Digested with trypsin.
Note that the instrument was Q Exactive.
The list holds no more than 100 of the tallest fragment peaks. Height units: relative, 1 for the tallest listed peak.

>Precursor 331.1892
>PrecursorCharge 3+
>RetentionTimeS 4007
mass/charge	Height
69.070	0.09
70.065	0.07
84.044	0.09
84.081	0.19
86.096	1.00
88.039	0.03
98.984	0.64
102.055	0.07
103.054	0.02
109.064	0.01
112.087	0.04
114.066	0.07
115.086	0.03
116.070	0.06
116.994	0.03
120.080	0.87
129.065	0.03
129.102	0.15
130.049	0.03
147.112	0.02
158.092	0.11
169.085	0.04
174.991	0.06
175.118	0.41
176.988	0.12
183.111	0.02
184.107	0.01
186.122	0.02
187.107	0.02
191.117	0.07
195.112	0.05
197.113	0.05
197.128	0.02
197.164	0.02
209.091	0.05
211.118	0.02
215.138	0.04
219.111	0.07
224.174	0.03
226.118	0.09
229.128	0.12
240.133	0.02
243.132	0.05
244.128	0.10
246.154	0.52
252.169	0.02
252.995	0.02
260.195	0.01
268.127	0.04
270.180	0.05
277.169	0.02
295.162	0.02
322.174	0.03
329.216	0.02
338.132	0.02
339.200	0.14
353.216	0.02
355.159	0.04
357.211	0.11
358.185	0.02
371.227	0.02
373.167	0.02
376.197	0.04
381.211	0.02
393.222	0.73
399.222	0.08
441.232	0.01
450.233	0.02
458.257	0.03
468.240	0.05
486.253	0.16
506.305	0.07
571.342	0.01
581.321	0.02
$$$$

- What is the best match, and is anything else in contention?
  DKLEIFAR
Assignment confidence: confident, 99%
Close rivals: none

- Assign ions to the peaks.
  175.118 is y1, 246.154 is y2, 393.222 is y3, 197.113 is y3^2+, 506.305 is y4, 244.128 is b2, 357.211 is b3, 486.253 is b4, 158.092 is y1-17, 229.128 is y2-17, 376.197 is y3-17, 226.118 is b2-18, 339.200 is b3-18, 468.240 is b4-18, 581.321 is b5-18, 88.039 is a1, 329.216 is a3, 458.257 is a4, 191.117 is internal-FA-28, 215.138 is internal-LE-28, 219.111 is internal-FA, 243.132 is internal-LE, 353.216 is internal-KLE-18, 371.227 is internal-KLE, 84.044 is imm(E-18), 84.081 is imm(K-17), 86.096 is imm(L/I), 102.055 is imm(E), 112.087 is imm(R-17), 120.080 is imm(F)

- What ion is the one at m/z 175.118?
  m/z 175.118 corresponds to y1, i.e. the last residue (R), charge 1+.